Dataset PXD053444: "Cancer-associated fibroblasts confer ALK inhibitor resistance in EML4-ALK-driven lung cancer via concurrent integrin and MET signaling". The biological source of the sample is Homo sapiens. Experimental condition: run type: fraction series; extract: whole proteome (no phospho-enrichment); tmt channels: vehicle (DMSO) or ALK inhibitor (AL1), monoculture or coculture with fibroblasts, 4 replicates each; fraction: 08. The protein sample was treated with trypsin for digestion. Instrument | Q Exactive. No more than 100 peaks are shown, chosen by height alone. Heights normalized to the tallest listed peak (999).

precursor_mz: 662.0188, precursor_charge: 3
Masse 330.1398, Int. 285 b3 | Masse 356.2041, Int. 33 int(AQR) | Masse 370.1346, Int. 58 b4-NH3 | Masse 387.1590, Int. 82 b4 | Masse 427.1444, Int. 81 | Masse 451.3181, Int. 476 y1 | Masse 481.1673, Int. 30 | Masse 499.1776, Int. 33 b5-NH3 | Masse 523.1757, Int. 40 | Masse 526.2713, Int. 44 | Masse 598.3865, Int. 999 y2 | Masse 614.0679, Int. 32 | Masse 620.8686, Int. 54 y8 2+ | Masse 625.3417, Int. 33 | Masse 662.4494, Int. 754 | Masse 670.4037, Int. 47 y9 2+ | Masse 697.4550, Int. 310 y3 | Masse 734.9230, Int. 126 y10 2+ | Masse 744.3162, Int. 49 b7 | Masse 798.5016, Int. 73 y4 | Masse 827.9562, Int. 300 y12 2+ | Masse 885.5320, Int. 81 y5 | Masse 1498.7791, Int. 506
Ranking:
  NSQGEEVAQRSTVFK(+304.21), 0.99
Molecular formula: C78[13C]7H139N23[15N]2O29; Share of listed intensity explained: 66%; Backbone bonds with an ion: 10 of 14; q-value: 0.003; Residues the ladder does not order: N1-Q3, A8-R10